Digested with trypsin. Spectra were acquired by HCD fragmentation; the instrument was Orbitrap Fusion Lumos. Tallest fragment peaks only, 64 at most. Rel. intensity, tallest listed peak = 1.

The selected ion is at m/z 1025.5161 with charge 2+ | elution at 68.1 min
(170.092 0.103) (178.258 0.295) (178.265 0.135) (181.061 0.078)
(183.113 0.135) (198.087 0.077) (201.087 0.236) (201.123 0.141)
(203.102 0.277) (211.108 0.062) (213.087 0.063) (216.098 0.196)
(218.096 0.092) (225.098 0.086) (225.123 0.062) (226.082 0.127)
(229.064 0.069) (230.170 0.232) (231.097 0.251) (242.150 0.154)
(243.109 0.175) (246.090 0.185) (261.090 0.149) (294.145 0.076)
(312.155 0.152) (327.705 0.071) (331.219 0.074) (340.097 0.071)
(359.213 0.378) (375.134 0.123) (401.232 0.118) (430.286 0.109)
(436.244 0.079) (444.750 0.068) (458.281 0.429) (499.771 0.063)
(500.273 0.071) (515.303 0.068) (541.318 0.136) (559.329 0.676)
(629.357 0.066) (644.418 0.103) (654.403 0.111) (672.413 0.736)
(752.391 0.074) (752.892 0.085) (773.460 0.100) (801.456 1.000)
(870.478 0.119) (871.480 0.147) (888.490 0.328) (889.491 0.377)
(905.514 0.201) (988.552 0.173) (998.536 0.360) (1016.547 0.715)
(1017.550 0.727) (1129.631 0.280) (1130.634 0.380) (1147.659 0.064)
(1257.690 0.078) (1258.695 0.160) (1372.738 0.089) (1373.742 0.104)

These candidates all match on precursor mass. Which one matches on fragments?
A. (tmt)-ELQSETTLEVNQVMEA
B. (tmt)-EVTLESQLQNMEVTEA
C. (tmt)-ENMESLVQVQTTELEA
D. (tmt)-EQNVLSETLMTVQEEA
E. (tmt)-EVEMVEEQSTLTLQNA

(tmt)-EVTLESQLQNMEVTEA, candidate B. The matched b and y ions number 1 for A, 9 for B, 1 for C, 1 for D and 2 for E.

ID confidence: very high, 99%
Peak annotations:
801.456	b5
672.413	b4
1017.550	b7 isotope
1016.547	b7
559.329	b3
458.281	b2
1130.634	b8 isotope
359.213	b1
998.536	b7-H2O
888.490	b6
1129.631	b8
203.102	internal-TE-CO
231.097	internal-TE
201.087	y2-H2O
230.170	whole tag
216.098	internal-SQ
246.090	internal-NM
243.109	internal-QN
988.552	a7
242.150	internal-QL
261.090	internal-ME
201.123	internal-VT
541.318	b3-H2O
183.113	internal-VT-H2O
375.134	internal-NME
870.478	b6-H2O
654.403	b4-H2O
430.286	a2
644.418	a4
773.460	a5
218.096	internal-NM-CO
1257.690	b9
198.087	internal-SQ-H2O
331.219	a1
213.087	internal-TE-H2O